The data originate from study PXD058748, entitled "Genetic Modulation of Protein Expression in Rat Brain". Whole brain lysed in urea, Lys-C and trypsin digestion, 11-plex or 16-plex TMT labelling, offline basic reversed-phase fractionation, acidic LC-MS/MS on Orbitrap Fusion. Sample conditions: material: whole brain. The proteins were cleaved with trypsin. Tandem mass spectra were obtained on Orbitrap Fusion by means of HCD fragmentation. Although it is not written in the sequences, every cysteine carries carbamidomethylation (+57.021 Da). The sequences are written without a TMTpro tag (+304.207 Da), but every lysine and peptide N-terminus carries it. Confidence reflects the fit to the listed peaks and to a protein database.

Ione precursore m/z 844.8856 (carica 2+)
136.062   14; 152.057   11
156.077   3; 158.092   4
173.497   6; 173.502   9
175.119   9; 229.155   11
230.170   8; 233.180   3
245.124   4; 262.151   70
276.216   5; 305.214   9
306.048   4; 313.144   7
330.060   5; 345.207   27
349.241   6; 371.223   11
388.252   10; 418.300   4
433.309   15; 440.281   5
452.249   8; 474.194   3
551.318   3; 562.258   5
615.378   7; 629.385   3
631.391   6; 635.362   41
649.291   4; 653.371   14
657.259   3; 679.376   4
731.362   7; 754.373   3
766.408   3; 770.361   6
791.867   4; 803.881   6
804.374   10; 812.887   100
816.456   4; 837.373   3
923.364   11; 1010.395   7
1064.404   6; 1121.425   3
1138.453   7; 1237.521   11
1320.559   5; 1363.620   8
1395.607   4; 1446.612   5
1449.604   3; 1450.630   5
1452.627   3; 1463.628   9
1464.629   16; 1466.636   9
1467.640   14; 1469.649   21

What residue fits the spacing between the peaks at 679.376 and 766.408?
The gap comes to 87.032. The residue that fits is serine (S), residue mass 87.032.

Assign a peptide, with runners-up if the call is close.
M(ox)VQSGGCSANDSR
Probability correct: 99%

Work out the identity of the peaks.
y1-NH3 (158.09), y1 (175.12), y2-NH3 (245.12), y2 (262.15), intact tag (305.21), b1 (452.25), y4-NH3 (474.19), b2 (551.32), y5 (562.26), b3-CH4SO (615.38), y6 (649.29), b3 (679.38), b4 (766.41), precursor-CH4SO++ (812.89), b6-CH4SO (816.46), y9 (923.36), y10 (1010.40), y11-NH3 (1121.43), y11 (1138.45), y12 (1237.52), b11-CH4SO (1363.62)

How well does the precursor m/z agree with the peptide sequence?
The computed m/z is 844.8862; the error is therefore -0.7 ppm.

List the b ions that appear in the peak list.
b1, b2, b3 and b4.